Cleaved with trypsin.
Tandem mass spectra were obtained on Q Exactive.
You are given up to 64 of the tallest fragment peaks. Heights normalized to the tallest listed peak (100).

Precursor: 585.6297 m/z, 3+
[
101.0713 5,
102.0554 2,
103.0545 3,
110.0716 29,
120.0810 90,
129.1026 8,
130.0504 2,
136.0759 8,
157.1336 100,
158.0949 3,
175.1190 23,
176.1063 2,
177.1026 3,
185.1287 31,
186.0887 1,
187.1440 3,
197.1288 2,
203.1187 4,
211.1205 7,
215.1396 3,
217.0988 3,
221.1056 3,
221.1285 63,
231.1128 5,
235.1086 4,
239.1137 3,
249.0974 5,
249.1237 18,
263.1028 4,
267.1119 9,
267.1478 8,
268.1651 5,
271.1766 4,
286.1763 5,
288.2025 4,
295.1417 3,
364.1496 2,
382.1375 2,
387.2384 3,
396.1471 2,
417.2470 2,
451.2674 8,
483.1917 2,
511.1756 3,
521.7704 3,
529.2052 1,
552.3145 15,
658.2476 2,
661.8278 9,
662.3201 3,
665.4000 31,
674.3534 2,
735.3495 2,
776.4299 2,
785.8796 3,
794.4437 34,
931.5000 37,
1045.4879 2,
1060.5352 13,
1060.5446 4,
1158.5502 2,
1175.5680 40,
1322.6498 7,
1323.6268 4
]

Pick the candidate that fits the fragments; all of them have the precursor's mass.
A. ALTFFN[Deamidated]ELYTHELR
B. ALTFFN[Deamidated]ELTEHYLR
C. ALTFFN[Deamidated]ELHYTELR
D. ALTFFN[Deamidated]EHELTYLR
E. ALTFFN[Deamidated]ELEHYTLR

Option D: ALTFFN[Deamidated]EHELTYLR. Matched b and y ions per candidate: 12 for A, 12 for B, 12 for C, 15 for D and 12 for E.

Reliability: 0.99
Fragment ions:
157.1336 a2
120.0810 F immonium
221.1285 internal TF-CO
1175.5680 y9
931.5000 y7
794.4437 y6
665.4000 y5
185.1287 b2
110.0716 H immonium
175.1190 y1
249.1237 internal TF
552.3145 y4
661.8278 y10^2
267.1478 internal FF-CO
451.2674 y3
136.0759 Y immonium
1322.6498 y10
268.1651 b3-H2O
231.1128 internal TF-H2O
286.1763 b3
263.1028 internal FN[Deamidated]
288.2025 y2
1060.5446 y8
235.1086 internal FN[Deamidated]-CO
271.1766 y2-NH3
521.7704 y8-H2O^2
785.8796 y12^2
511.1756 internal N[Deamidated]EHE
187.1440 internal LT-CO
295.1417 internal FF
215.1396 internal LT
158.0949 y1-NH3
197.1288 internal LT-H2O
102.0554 E immonium
735.3495 y11^2
382.1375 internal N[Deamidated]EH
1158.5502 y9-NH3
776.4299 y6-H2O
529.2052 internal FN[Deamidated]EH